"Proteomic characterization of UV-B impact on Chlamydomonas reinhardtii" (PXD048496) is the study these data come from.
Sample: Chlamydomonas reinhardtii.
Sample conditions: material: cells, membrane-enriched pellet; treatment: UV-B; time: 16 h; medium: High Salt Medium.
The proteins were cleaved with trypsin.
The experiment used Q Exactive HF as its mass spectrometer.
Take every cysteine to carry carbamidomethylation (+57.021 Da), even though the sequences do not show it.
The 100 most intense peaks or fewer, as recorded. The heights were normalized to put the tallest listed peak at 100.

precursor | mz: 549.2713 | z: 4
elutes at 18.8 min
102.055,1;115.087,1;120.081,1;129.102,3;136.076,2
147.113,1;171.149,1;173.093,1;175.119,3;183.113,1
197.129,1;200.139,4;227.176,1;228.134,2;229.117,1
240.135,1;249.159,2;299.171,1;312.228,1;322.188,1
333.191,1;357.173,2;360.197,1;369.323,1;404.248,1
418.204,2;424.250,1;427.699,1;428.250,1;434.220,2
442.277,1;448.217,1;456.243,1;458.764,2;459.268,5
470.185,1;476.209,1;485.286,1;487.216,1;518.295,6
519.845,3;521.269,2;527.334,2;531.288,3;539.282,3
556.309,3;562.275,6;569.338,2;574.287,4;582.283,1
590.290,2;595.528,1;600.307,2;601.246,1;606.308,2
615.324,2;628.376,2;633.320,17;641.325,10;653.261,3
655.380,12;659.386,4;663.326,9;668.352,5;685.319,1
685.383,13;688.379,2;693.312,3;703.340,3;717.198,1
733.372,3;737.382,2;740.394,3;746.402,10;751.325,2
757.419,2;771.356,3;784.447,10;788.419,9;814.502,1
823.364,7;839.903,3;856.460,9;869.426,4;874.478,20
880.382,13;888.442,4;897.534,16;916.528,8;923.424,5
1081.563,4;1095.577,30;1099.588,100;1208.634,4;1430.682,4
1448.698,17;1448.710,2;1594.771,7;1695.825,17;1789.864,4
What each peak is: 1695.825 y13; 1448.698 y11-NH3; 788.419 y6; 916.528 y7; 1594.771 y12; 200.139 a2; 659.386 y5; 1208.634 y9; 733.372 y11++; 531.288 y4; 839.903 y13-NH3++; 175.119 y1; 600.307 b6; 136.076 imm Y; 418.204 y3; 228.134 b2; 458.764 y7++; 582.283 b6-H2O; 299.171 b3; 102.055 imm E
Suggested sequence: NLAAETEQEYEKEKLNER
Est. probability: 0.99
Mods: none
Molecular formula: C92H148N26O36
Monoisotopic mass: 2193.0550 Da
Cleavages seen: 12 of 17
Looks chimeric with: IYDTCIGCTQCVR, 3+, precursor 549.24. Ions: 434.220 y3; 562.275 y4; 653.261 b5; 663.326 y5; 823.364 b7; 880.382 y7